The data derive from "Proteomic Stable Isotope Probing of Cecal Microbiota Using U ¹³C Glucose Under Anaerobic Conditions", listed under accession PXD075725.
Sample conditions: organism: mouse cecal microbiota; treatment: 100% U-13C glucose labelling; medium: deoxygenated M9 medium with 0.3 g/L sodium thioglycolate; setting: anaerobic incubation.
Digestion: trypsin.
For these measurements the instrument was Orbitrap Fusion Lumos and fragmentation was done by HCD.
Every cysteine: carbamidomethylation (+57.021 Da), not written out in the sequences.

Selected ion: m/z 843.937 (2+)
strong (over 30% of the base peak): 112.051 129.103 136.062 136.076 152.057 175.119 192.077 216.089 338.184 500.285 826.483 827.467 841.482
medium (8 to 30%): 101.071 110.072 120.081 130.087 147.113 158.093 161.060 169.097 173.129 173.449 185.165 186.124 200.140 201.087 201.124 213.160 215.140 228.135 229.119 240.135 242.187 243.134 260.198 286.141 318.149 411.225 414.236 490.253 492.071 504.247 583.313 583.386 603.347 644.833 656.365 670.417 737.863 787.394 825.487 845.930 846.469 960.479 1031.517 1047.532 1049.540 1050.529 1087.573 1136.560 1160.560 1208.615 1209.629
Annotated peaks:
175.12  y1
603.35  y5
960.48  y8
1031.52  y9
1160.56  y10
644.83  y11^2
737.86  y13^2
787.39  y14^2
213.16  b2
656.37  b6
158.09  y1-17
185.17  a2
242.19  a3
101.07  imm(Q)
Putative peptide: IVGEKEAQNDEISVR (prob. 99%)
Intensity explained: 19%
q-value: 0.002
Termini: one end was not made by the enzyme
Residues whose order the peaks leave open: G3-E4, Q8-D10, E11-V14